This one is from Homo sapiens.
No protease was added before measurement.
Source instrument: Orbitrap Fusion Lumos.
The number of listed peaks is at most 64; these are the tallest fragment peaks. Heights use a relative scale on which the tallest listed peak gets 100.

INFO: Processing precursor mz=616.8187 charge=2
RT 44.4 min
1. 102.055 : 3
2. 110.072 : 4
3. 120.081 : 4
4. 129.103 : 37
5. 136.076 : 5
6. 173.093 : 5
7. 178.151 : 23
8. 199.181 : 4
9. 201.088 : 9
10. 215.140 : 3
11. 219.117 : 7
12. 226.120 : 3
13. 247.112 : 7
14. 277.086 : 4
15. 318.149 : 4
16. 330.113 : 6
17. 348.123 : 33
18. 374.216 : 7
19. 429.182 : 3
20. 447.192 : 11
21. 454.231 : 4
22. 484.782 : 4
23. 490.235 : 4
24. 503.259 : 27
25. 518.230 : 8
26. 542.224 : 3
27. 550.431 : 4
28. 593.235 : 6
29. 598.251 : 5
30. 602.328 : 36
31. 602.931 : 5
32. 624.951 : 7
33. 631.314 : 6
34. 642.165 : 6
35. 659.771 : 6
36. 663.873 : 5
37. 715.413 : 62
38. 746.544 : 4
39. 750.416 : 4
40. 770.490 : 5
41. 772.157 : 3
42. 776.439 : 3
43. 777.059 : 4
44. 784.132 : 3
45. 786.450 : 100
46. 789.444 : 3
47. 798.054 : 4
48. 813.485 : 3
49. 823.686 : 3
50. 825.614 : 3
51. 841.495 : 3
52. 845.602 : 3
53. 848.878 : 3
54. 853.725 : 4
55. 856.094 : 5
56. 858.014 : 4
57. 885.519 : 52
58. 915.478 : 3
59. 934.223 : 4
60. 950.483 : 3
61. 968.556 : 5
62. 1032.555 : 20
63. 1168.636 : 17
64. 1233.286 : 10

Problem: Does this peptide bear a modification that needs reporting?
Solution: Yes, as follows: oxidation on M3.

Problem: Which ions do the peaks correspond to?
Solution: y3+ at 374.216, y4+ at 503.259, y5+ at 602.328, y6+ at 715.413, y7+ at 786.450, y8+ at 885.519, y9+ at 1032.555, b2+ at 201.088, b3+ at 348.123, b4+ at 447.192, b5+ at 518.230, b6+ at 631.314, y9-CH4SO+ at 968.556, b3-H2O+ at 330.113, b4-H2O+ at 429.182, b5-CH4SO+ at 454.231, a2+ at 173.093, a5+ at 490.235, int(M(ox)V-CO) at 219.117, int(M(ox)V) at 247.112, int(EM(ox)) at 277.086, int(M(ox)VA) at 318.149, immonium E at 102.055

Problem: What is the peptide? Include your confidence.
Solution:
1. AEM(ox)VALVEQRA (very strong)

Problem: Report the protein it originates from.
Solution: F-box only protein 46 (FBXO46, Q6PJ61), residues 173 to 183.

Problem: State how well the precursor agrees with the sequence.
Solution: The error is -0.2 ppm, given a calculated m/z of 616.8188.